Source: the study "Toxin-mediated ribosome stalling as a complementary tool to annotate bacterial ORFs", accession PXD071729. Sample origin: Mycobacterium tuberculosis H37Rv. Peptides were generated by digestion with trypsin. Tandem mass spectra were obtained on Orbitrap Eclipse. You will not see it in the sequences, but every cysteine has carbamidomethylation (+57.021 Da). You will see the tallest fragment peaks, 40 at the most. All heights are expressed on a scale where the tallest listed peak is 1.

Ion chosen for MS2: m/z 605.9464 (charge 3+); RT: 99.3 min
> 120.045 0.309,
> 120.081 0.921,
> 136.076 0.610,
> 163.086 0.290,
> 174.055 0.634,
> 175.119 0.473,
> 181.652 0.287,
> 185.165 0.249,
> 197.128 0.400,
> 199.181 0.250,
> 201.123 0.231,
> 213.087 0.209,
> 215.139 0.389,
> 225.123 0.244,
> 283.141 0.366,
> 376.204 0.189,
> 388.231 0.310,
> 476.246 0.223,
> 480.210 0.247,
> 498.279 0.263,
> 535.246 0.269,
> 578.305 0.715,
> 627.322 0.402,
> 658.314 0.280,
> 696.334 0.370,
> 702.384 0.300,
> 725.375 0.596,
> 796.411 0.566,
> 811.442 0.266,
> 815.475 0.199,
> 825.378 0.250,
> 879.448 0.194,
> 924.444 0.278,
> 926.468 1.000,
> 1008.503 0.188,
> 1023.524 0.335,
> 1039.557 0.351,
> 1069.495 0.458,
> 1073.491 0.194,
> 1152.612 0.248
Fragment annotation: 175.119 = y(1), 388.231 = y(3), 578.305 = y(4), 725.375 = y(5), 796.411 = y(6), 879.448 = y(7)-CH4SO, 225.123 = b(2)-H2O, 215.139 = a(2), 120.081 = F immonium
Proposed sequence: ELDGTEVEM(+15.99)AFW(+3.99)NVR
Probability correct: 40%
Lower-ranked matches: none